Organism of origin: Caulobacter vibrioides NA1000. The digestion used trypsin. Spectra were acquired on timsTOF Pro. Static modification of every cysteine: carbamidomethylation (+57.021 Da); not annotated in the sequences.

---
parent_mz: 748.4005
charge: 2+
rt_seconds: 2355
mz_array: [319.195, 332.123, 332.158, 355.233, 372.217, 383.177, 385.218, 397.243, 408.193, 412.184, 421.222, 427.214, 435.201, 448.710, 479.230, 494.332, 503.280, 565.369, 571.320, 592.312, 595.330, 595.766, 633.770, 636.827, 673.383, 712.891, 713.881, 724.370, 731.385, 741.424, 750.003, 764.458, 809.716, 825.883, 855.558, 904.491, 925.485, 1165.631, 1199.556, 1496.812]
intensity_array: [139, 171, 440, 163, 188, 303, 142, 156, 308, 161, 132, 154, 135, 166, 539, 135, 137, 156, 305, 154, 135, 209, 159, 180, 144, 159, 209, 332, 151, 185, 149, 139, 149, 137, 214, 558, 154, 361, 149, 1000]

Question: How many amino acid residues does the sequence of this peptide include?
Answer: 13 residues.

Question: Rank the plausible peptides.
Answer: APYFIYGLSLSHK - near certain

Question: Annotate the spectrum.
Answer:
b3	332.158
int(PYF)	408.193
b4	479.230
y5	571.320
b5	592.312
y12^2	712.891
y7	741.424
y8	904.491
b8	925.485

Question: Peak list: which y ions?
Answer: y5, y7, y8 and y12.

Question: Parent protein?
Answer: N-acetyl-gamma-glutamyl-phosphate reductase (argC, B8H555), residues 172 to 184.